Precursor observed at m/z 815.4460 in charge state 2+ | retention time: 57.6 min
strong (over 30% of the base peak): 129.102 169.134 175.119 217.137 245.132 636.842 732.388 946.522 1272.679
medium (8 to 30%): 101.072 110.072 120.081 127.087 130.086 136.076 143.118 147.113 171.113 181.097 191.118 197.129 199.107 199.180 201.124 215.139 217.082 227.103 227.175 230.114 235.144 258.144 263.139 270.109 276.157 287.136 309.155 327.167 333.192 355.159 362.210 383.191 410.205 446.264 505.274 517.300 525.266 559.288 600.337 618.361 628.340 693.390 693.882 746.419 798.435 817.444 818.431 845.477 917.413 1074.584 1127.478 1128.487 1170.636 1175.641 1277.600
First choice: LMLPTQTISQGAIEK (very high, 99%)
PTMs: none; Theoretical neutral mass: 1628.8807 Da; Precursor mass error: -2.0 ppm; Explained intensity: 57%; Backbone bonds with an ion: 11 of 14; Species: Homo sapiens; Neutral mass: 1628.877 Da; Residues the ladder does not order: L1-M2, S9-Q10, A12-I13
Annotated peaks:
m/z 245.132: b2+
m/z 217.137: a2+
m/z 1272.679: y12+
m/z 129.102: y1-H2O+
m/z 732.388: y7+
m/z 946.522: y9+
m/z 636.842: y12++
m/z 171.113: internal PT-CO
m/z 628.340: y6-NH3+
m/z 181.097: internal PT-H2O
m/z 147.113: y1+
m/z 327.167: internal PTQ
m/z 199.107: internal PT
m/z 845.477: y8+
m/z 1175.641: y11+
m/z 101.072: imm(Q)
m/z 1074.584: y10+
m/z 258.144: y2-H2O+
m/z 517.300: y5+
m/z 197.129: internal TI-H2O
m/z 276.157: y2+
m/z 693.390: y13++
m/z 1170.636: b11+
m/z 309.155: internal PTQ-H2O
m/z 201.124: internal IS
m/z 215.139: internal TI
m/z 230.114: internal TQ
m/z 130.086: y1-NH3+

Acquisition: Organism(s): Homo sapiens. Recorded for this sample: material: liver tissue; method: LC-MS/MS, Q Exactive HF. The technique used to fragment the peptides was HCD.